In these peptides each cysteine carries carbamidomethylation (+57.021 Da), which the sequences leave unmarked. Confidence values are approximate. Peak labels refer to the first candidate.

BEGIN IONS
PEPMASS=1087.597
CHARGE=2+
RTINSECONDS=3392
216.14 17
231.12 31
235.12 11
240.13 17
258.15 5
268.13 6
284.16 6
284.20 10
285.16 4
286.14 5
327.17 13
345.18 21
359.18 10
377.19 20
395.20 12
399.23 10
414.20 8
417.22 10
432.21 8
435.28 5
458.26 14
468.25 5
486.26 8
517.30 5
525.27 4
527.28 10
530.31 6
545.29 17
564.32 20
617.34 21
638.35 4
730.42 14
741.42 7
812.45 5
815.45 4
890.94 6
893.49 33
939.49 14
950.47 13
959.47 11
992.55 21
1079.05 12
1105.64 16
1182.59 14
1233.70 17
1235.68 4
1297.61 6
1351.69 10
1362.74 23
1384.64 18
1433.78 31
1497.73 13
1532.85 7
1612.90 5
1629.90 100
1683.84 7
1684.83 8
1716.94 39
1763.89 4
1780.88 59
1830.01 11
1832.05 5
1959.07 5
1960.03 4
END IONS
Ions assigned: y_15 = 1629.90; y_16 = 1716.94; y_8 = 893.49; y_13 = 1433.78; y_12 = 1362.74; b_3 = 345.18; y_6 = 617.34; y_9 = 992.55; b_5 = 545.29; y_11 = 1233.70; b_2 = 216.14; y_10 = 1105.64; y_7 = 730.42; b_4 = 458.26; b_3-H2O = 327.17; y_17 = 1830.01; b_5-H2O = 527.28; y_4 = 417.22; y_14 = 1532.85; b_7 = 741.42; y_5 = 530.31; internal SPV = 284.16; y_18 = 1959.07; a_5 = 517.30; b_8 = 812.45; internal PVAEQ = 525.27; internal PVAEQL = 638.35; internal LGN = 285.16; y_15++ = 815.45
Sequence: SKELSPVAEQLVYLSLGNAR (confidence 99%)
Formula: C96H160N26O31
Matched intensity: 54%
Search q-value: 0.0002
From protein: Apolipophorin isoform X1 (LOC113521068, A0A6J1X726)
Residues: 373-392
Protein's organism: Galleria mellonella
Precursor neutral mass: 2173.179 Da
Residues the ladder does not order: S1-K2, G17-R20
Further peaks fit a co-eluting peptide: EKHPSVLSDQDFIDEFLR, charge 2, m/z 1088.04; its peaks: b_2 = 258.15; b_3 = 395.20; y_3 = 435.28; y_4 = 564.32; y_7 = 939.49; y_10 = 1297.61; y_11 = 1384.64; y_12 = 1497.73; y_15 = 1780.88

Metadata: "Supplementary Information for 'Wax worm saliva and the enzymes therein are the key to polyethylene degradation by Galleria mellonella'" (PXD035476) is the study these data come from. The sample was taken from Galleria mellonella. The sample: material: saliva; time: larva; medium: beeswax. Enzyme: trypsin. The mass spectrometer was Q Exactive HF.